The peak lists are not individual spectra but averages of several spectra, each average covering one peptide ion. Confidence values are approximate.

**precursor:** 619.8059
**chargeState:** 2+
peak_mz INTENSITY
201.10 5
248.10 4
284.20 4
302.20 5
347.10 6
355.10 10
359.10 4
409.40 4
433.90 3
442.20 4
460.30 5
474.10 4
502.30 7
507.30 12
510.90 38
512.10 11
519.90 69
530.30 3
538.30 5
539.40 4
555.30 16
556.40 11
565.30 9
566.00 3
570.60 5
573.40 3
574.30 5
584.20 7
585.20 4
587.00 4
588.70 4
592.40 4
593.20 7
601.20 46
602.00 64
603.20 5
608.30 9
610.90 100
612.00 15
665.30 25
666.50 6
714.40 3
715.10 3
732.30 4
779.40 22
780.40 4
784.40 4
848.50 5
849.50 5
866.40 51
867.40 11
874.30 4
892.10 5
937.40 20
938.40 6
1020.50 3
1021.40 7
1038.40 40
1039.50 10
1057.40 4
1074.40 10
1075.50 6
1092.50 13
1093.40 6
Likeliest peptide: SITASNGTC[+57.0215]TVK
Posterior probability: 0.99
Next best: none
Modified residues: carbamidomethylation on C9 | Molecular formula: C49H87N15O20S | Calculated monoisotopic mass: 1237.5973 Da | Share of listed intensity explained: 63% | Taxon: Schizosaccharomyces pombe
Labelled peaks: 610.90 [prec-H2O^2], 519.90 [y10^2], 866.40 [y8], 1038.40 [y10], 510.90 [y10-H2O^2], 665.30 [y6], 779.40 [y7], 937.40 [y9], 1092.50 [b11], 507.30 [y4], 867.40 [y8 isotope], 1039.50 [y10 isotope], 1074.40 [b11-H2O], 355.10 [b4-H2O], 608.30 [y5], 1021.40 [y10-NH3], 1093.40 [b11 isotope], 347.10 [y3], 938.40 [y9 isotope], 574.30 [b6], 201.10 [b2], 460.30 [b5], 302.20 [b3], 780.40 [y7 isotope], 732.30 [b8], 874.30 [b9-H2O], 442.20 [b5-H2O], 284.20 [b3-H2O], 1020.50 [y10-H2O], 714.40 [b8-H2O]

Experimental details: The sample analysed here came from Schizosaccharomyces pombe. The fragments were produced by CID. Expect fragment mass errors of up to 0.5 m/z.